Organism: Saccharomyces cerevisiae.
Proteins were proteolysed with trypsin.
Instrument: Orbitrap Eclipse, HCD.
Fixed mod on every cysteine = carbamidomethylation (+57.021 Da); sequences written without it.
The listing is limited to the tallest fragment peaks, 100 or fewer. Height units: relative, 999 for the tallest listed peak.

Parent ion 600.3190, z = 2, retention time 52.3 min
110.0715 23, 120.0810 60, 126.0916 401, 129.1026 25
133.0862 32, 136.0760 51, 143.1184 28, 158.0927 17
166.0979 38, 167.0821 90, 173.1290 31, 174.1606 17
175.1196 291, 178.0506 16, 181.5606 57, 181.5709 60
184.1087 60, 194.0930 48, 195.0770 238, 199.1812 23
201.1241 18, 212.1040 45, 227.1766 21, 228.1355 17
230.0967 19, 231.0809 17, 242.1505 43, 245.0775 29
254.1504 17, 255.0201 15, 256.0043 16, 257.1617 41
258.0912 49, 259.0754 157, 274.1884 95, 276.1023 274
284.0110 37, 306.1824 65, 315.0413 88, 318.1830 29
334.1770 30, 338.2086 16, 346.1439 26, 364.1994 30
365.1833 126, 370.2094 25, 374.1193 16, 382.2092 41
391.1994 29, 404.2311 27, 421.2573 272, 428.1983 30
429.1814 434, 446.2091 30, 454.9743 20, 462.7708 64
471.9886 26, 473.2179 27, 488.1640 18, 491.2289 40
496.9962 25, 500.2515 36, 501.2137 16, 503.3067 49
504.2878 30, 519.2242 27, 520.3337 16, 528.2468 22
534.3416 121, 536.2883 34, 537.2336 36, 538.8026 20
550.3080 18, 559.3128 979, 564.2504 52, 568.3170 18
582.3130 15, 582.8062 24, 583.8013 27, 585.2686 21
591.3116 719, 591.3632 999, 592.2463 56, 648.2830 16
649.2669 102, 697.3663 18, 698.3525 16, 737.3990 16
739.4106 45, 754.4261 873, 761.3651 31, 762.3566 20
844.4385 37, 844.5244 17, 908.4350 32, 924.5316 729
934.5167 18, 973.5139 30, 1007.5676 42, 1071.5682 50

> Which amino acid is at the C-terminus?
The residue is arginine (R).

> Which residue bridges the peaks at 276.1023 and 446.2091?
It works out to 170.1068, which fits lysine (K) with acetylation (residue mass 170.1055).

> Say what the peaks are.
175.1196 (y1 +R); 274.1884 (y2 +V); 421.2573 (y3 +F); 534.3416 (y4 +L); 591.3632 (y5 +G); 754.4261 (y6 +Y); 924.5316 (y7 +K[+42.0106]); 462.7708 (y7^2+); 1071.5682 (y8 +M[+15.9949]); 536.2883 (y8^2+); 276.1023 (b2 +QM[+15.9949]); 446.2091 (b3 +K[+42.0106]); 158.0927 (y1-NH3); 257.1617 (y2-NH3); 404.2311 (y3-NH3); 737.3990 (y6-NH3); 1007.5676 (y8-CH4SO); 504.2878 (y8-CH4SO^2+); 212.1040 (b2-CH4SO); 258.0912 (b2-H2O); 259.0754 (b2-NH3); 382.2092 (b3-CH4SO); 428.1983 (b3-H2O); 429.1814 (b3-NH3); 592.2463 (b4-NH3); 648.2830 (b5-H2O); 649.2669 (b5-NH3); 761.3651 (b6-H2O); 762.3566 (b6-NH3); 908.4350 (b7-H2O); 568.3170 (parent-CH4SO^2+); 591.3116 (parent-H2O^2+); 306.1824 (int K[+42.0106]Y-CO); 318.1830 (int GLF); 334.1770 (int K[+42.0106]Y); 391.1994 (int K[+42.0106]YG); 120.0810 (immonium F); 126.0916 (immonium K(ac)-NH3); 136.0760 (immonium Y); 143.1184 (immonium K(ac))

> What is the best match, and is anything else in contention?
QM[+15.9949]K[+42.0106]YGLFVR
ID confidence: firm, 99%

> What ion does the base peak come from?
The signal at m/z 591.3632 is annotated y5: the last 5 residues (GLFVR), charge 1+.

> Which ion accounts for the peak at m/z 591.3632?
At m/z 591.3632: y5, corresponding to the last 5 residues (GLFVR), charge 1+.

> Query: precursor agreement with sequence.
That is an error of +5.5 ppm, since the calculated m/z is 600.3157.

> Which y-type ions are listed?
y1, y2, y3, y4, y5, y6, y7 and y8.